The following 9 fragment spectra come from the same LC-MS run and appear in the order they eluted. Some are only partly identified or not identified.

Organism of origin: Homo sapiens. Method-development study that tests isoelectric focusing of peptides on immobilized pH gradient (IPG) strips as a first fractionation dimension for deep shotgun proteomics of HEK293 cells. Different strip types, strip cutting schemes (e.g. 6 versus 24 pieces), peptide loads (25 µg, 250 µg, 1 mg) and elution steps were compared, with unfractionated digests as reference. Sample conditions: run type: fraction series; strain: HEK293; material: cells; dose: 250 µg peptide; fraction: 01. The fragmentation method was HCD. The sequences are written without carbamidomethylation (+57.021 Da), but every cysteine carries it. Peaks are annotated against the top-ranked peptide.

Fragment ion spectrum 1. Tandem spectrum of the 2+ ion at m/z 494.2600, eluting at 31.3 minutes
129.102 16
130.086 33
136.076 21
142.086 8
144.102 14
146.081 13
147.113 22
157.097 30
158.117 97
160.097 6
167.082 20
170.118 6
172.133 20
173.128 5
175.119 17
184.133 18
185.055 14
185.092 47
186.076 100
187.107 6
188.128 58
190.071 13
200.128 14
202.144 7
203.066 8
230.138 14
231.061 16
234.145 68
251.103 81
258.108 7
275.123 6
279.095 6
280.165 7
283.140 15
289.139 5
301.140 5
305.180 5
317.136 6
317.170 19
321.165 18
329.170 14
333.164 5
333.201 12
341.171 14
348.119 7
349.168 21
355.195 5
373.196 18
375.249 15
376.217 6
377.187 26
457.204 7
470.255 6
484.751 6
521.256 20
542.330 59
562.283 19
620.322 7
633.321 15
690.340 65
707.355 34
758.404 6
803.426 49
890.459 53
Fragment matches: y_1 +K 147.113; y_2 +S 234.145; y_3 +A 305.180; y_4 +A 376.217; y_6 +GE 562.283; y_7 +A 633.321; y_8 +G 690.340; y_9 +L 803.426; y_10 +S 890.459; b_2 +PS 185.092; b_4 +LG 355.195; y_1-H2O 129.102; y_1-NH3 130.086; b_2-H2O 167.082; b_3-H2O 280.165; a_2 157.097; internal-AGE 258.108
First choice: PSLGAGEAASK - 0.90
Modified residues: none
Intensity explained: 34%
Backbone bonds with an ion: 9 of 10
Residues the ladder does not order: G6-E7

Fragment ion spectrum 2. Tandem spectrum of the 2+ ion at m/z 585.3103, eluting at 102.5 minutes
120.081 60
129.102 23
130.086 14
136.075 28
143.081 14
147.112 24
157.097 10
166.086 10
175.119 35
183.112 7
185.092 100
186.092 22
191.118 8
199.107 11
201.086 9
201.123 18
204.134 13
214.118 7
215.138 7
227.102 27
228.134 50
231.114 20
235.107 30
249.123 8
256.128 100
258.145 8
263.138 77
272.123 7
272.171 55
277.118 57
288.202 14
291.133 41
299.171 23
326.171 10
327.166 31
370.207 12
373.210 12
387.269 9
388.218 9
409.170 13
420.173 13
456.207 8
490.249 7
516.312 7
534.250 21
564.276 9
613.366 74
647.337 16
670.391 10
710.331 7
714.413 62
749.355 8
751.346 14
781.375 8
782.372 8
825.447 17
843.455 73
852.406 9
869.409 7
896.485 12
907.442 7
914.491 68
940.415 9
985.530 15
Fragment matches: y_1 +R 175.119; y_2 +L 288.202; y_3 +V 387.269; y_4 +E 516.312; y_5 +P 613.366; y_6 +T 714.413; y_7 +E 843.455; y_8 +A 914.491; y_9 +A 985.530; b_2 +[Acetyl]-AA 185.092; b_3 +A 256.128; b_4 +A 327.166; b_5 +E 456.207; y_7-H2O 825.447; y_8-H2O 896.485; a_2 157.097; a_3 228.134; a_4 299.171; internal-AA 143.081; internal-TP 199.107; internal-AE 201.086; internal-AAA 214.118; internal-PE 227.102; internal-AAE 272.123; internal-PEV 326.171
First choice: [Acetyl]-AAAAETPEVLR - 0.99
Modified residues: acetylation on the N-terminus
Intensity explained: 52%
Backbone bonds with an ion: 9 of 10
Residues the ladder does not order: A1-A2

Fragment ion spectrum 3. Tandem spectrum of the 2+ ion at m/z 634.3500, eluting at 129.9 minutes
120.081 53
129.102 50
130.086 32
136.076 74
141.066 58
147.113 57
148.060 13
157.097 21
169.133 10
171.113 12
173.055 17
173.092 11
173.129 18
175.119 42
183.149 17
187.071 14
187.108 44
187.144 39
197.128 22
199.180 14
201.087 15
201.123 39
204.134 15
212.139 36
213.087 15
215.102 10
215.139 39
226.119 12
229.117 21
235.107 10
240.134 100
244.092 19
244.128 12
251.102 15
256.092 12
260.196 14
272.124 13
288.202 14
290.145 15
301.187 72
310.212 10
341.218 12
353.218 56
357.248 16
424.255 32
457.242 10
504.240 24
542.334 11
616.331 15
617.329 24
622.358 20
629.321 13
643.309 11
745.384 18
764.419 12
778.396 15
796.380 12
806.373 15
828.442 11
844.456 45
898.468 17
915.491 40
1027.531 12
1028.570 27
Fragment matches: y_1 +K 147.113; y_4 +NQD 504.240; y_5 +I 617.329; y_6 +Q 745.384; y_7 +V 844.456; y_8 +A 915.491; y_9 +L 1028.570; b_1 +[Carbamyl]-P 141.066; b_2 +V 240.134; b_3 +L 353.218; b_4 +A 424.255; y_1-H2O 129.102; y_1-NH3 130.086; y_2-H2O 244.128; y_8-NH3 898.468; a_2 212.139; internal-VQI 341.218
First choice: [Carbamyl]-PVLAVQINQDK - 0.99
Modified residues: carbamylation on the N-terminus
Intensity explained: 40%
Backbone bonds with an ion: 8 of 10
Residues the ladder does not order: N8-D10

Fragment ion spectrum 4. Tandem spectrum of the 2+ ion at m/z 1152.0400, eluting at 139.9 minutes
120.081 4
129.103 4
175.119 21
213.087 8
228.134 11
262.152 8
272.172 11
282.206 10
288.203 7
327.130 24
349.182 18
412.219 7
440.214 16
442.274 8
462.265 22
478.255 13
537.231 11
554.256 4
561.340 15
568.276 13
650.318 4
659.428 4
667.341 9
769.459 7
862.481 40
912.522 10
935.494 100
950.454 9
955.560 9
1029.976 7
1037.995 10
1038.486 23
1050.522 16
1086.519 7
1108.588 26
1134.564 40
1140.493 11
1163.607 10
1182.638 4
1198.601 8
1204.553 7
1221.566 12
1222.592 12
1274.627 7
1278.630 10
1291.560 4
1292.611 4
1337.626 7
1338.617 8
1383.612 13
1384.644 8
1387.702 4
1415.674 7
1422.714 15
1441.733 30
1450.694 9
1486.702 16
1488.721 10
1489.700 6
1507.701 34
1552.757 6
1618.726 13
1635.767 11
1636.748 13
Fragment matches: y_1 +R 175.119; y_2 +S 262.152; y_3 +S 349.182; y_4 +L 462.265; y_5 +V 561.340; y_8 +PNY 935.494; y_9 +D 1050.522; y_10 +L 1163.607; y_11 +D 1278.630; y_13 +GD 1450.694; y_14 +G 1507.701; y_15 +Q[Deamidated] 1636.748; y_19²⁺ 1038.486; b_2 +LN 228.134; b_4 +PD 440.214; b_5 +N 554.256; b_6 +L 667.341; b_11 1140.493; y_14-H2O 1489.700; y_15-H2O 1618.726; y_19-NH3²⁺ 1029.976; b_5-NH3 537.231; b_6-NH3 650.318; a_4 412.219; internal-PD 213.087; internal-NPD 327.130
First choice: LNPDNLQ[Deamidated]GGDDLDPNYVLSSR - 0.95
Modified residues: deamidation on Q7
Intensity explained: 50%
Backbone bonds with an ion: 15 of 20
Residues the ladder does not order: L1-N2, P3-D4, G9-D10, P14-Y16

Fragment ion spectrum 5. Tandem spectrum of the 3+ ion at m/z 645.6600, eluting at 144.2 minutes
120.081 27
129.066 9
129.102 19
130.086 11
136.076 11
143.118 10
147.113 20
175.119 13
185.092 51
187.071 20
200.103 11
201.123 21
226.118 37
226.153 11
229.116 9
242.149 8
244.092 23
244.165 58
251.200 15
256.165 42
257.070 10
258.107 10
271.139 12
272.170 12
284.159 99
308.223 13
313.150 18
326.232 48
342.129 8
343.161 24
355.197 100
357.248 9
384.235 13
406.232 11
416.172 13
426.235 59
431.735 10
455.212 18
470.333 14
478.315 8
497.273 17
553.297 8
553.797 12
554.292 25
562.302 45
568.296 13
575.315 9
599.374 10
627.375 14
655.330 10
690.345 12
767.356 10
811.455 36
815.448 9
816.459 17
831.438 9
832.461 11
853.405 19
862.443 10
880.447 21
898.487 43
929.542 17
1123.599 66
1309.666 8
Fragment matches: y_1 +K 147.113; y_2 +P 244.165; y_3 +L 357.248; y_4 +L 470.333; y_5 +E 599.374; y_7 +PD 811.455; y_7²⁺ 406.232; y_8 +S 898.487; y_10 +PQ 1123.599; y_10²⁺ 562.302; y_12 +GE 1309.666; y_12²⁺ 655.330; y_1-H2O 129.102; y_1-NH3 130.086; y_2-H2O 226.153; y_10-H2O²⁺ 553.297; internal-AAG 200.103; internal-AVA 242.149; internal-AGE 258.107; internal-AAAG 271.139; internal-PQS 313.150; internal-PDE 342.129; internal-PDEL 455.212; internal-PDELL 568.296
First choice: [Carbamyl]-AAVAAAGAGEPQSPDELLPK - 0.90
Modified residues: carbamylation on the N-terminus
Intensity explained: 35%
Backbone bonds with an ion: 9 of 19
Residues the ladder does not order: A1-A8, G9-E10, P11-Q12, P14-D15

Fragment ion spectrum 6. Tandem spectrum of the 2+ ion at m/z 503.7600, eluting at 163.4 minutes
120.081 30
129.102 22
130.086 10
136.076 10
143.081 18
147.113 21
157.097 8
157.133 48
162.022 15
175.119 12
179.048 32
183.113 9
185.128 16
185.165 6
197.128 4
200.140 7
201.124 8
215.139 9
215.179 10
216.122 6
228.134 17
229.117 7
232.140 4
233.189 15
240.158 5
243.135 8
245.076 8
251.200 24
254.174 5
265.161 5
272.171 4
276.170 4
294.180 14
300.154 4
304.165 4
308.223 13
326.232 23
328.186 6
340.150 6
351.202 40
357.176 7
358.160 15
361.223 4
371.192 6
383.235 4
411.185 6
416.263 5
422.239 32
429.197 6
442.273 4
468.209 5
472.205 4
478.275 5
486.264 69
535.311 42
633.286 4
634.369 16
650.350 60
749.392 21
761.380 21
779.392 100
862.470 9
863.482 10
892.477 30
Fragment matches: y_1 +K 147.113; y_2 +F 294.180; y_3 +G 351.202; y_4 +A 422.239; y_6 +DL 650.350; y_7 +E 779.392; y_8 +L 892.477; b_2 +[Carbamyl]-AL 228.134; b_3 +E 357.176; b_4 +D 472.205; y_1-H2O 129.102; y_1-NH3 130.086; y_2-H2O 276.170; y_7-H2O 761.380; a_2 200.140; internal-DLA 300.154; internal-LED-H2O 340.150; internal-LED 358.160; internal-EDLA 429.197; imm(F) 120.081
First choice: [Carbamyl]-ALEDLAGFK - 0.50 / [Carbamyl]-AIEDLAGFK - 0.50

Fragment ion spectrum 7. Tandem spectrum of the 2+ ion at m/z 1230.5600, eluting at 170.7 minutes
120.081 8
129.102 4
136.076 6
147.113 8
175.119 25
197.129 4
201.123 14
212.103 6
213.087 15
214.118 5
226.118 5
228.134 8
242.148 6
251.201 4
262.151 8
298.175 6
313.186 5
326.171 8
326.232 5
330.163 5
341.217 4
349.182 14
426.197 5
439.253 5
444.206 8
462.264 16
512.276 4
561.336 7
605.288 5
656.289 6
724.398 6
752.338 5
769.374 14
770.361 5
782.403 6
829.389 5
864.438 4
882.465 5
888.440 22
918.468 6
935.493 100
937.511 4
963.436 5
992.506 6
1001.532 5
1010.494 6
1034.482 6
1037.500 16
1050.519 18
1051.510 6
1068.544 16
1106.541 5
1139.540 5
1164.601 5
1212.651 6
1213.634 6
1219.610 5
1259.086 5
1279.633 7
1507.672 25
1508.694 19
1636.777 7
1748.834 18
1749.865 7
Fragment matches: y_1 +R 175.119; y_2 +S 262.151; y_3 +S 349.182; y_4 +L 462.264; y_5 +V 561.336; y_6 +Y 724.398; y_8 +PN 935.493; y_9 +D 1050.519; y_16 1748.834; y_8-NH3 918.468; internal-LDP 326.171; imm(Y) 136.076
First choice: [Carbamyl]-DLNPDNLQGGDDLDPNYVLSSR - 0.90
Modified residues: carbamylation on the N-terminus
Intensity explained: 37%
Backbone bonds with an ion: 9 of 21
Residues the ladder does not order: D1-N6, L7-L13, P15-N16

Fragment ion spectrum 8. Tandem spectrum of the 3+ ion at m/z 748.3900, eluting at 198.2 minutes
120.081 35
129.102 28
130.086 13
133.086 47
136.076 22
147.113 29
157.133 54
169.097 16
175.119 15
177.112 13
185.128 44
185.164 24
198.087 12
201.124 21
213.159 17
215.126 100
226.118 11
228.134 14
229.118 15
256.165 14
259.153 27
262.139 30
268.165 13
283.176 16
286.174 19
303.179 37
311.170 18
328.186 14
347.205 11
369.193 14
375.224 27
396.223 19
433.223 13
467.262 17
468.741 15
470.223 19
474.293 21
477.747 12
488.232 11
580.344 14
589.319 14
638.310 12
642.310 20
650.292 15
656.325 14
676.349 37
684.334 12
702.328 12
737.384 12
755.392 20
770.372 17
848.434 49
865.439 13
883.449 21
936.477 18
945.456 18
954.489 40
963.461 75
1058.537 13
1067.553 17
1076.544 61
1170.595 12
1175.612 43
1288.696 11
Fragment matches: y_1 +K 147.113; y_2 +D 262.139; y_3 +L 375.224; y_4 +V 474.293; y_5 +D 589.319; y_6 +S 676.349; y_8 +TA 848.434; y_9 +D 963.461; y_10 +L 1076.544; y_11 +V 1175.612; y_12 +I 1288.696; b_2 +AL 185.128; b_3 +T 286.174; b_5 +SD 488.232; b_7 +PA 656.325; b_8 +V 755.392; b_9 +Q 883.449; b_10 +A 954.489; y_1-H2O 129.102; y_1-NH3 130.086; y_9-H2O 945.456; y_10-H2O 1058.537; b_3-H2O 268.165; b_5-H2O 470.223; b_7-H2O 638.310; b_8-H2O 737.384; b_9-H2O 865.439; b_10-H2O 936.477; a_2 157.133; internal-PA 169.097; internal-IV-CO 185.164; internal-LD-CO 201.124; internal-IV 213.159; internal-VQ 228.134; internal-LD 229.118; internal-VLD 328.186; internal-PAVQ 396.223; internal-PAVQA 467.262; internal-PAVQAI 580.344
First choice: ALTSDPAVQAIVLDTASDVLDK at M+1 - 0.90
Modified residues: none
Intensity explained: 64%
Backbone bonds with an ion: 17 of 21
Residues the ladder does not order: A1-L2, S4-D5, P6-A7, T15-A16

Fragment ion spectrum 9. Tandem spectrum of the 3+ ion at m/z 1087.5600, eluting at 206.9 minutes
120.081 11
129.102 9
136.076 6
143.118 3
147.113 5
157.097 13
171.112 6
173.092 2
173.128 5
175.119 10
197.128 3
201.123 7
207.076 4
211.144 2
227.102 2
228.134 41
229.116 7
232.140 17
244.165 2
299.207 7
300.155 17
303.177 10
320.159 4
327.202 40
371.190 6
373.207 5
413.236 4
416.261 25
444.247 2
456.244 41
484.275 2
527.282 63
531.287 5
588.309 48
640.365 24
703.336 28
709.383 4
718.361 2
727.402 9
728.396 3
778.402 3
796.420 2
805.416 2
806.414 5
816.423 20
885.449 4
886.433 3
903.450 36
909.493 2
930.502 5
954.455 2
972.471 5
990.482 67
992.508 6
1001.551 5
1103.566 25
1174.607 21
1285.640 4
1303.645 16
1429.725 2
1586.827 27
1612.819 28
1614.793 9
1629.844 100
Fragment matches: y_1 +R 175.119; y_2 +G 232.140; y_3 +A 303.177; y_4 +L 416.261; y_5 +D 531.287; y_6 +G 588.309; y_7 +D 703.336; y_8 +L 816.423; y_9 +S 903.450; y_10 +S 990.482; y_11 +L 1103.566; y_12 +A 1174.607; y_13 +E 1303.645; y_16 +LAV 1586.827; y_10-H2O 972.471; y_13-H2O 1285.640; internal-AV-CO 143.118; internal-AV 171.112; internal-LS-CO 173.128; internal-LS 201.123; internal-VE 229.116; internal-AVE 300.155; internal-AVEA 371.190; internal-LAVE 413.236
First choice: PPHCSRGERRAIEKLAVEALSSLDGDLAGR - 0.90
Modified residues: only the fixed ones
Intensity explained: 46%
Backbone bonds with an ion: 14 of 29
Residues the ladder does not order: P1-K14, L15-V17